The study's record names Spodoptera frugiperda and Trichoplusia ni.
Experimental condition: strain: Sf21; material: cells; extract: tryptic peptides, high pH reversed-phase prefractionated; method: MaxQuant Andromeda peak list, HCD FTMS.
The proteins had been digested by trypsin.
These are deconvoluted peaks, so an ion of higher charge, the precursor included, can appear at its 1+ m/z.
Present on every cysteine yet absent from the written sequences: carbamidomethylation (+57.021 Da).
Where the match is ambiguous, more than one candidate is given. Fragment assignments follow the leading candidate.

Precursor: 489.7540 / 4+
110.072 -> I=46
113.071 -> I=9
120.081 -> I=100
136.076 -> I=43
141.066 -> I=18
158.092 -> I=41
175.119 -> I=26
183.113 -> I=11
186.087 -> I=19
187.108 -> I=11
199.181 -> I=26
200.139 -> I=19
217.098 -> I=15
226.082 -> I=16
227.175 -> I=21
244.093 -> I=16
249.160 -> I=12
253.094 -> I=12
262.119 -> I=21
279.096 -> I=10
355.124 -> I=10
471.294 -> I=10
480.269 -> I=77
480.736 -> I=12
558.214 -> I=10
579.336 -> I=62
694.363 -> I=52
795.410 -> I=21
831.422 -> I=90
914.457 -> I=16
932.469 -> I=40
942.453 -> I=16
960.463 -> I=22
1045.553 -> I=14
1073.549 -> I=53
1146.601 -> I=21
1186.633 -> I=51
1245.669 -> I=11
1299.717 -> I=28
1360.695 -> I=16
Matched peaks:
- 175.12: y1
- 480.27: y4
- 579.34: y5
- 694.36: y6
- 831.42: y7
- 960.46: y8
- 480.74: y8++
- 1073.55: y9
- 1186.63: y10
- 1299.72: y11
- 186.09: b2
- 558.21: b5
- 942.45: y8-H2O
- 158.09: a2
- 199.18: internal-IL-CO
- 226.08: internal-EN-H2O
- 227.18: internal-IL
- 244.09: internal-EN
- 253.09: internal-HD
- 110.07: Imm-H
Top candidate: NAENEVILLEHDVPHAR
Certainty: high, 99%
Modifications: none
Precursor error: +0.4 ppm
Explained intensity: 62%
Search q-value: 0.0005
Stretches of unproven order: N1-A2, E3-E5, P14-A16